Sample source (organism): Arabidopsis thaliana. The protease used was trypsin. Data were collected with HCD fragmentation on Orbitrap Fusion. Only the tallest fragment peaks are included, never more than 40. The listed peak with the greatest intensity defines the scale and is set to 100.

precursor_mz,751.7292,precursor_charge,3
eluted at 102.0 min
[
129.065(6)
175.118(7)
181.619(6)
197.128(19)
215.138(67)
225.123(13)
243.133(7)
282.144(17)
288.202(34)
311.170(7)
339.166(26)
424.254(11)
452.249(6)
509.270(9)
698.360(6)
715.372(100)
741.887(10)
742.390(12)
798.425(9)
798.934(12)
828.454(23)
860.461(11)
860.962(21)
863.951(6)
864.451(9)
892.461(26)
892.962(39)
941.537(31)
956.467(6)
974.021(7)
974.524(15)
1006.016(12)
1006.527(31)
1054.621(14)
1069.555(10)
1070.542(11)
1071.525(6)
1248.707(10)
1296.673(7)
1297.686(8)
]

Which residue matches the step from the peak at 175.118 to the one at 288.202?
A residue mass of 113.084, that of leucine or isoleucine (L/I), matches the observed gap of 113.084.

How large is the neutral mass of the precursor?
Applying (m/z − 1.00728) × 3 yields 2252.166 Da.

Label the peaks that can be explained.
715.372 y6+, 215.138 a2+, 892.962 y16++ isotope, 288.202 y2+, 941.537 y8+, 339.166 b4-H2O+, 892.461 y16++, 828.454 y7+, 860.962 y16-CH4SO++ isotope, 282.144 b3-H2O+, 974.524 y19-CH4SO++ isotope, 1054.621 y9+, 225.123 b2-H2O+, 1006.016 y19++, 742.390 y13++ isotope, 860.461 y16-CH4SO++, 741.887 y13++, 1248.707 y11+, 798.425 y14++, 509.270 b6-H2O+, 864.451 y15++ isotope, 243.133 b2+, 175.118 y1+, 974.021 y19-CH4SO++, 452.249 b5-H2O+, 863.951 y15++

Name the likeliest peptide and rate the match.
EIGGLGMLSM(ox)GHILIPQSDLR, 99%

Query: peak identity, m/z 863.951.
The peak at m/z 863.951 is y15++: the last 15 residues (MLSMGHILIPQSDLR), charge 2+.

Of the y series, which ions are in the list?
y1, y2, y6, y7, y8, y9, y11, y13, y14, y15, y16 and y19.

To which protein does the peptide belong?
Pre-mRNA-processing-splicing factor 8A (PRP8A, Q9SSD2), residues 1345 to 1365 (shared; other genes: 7).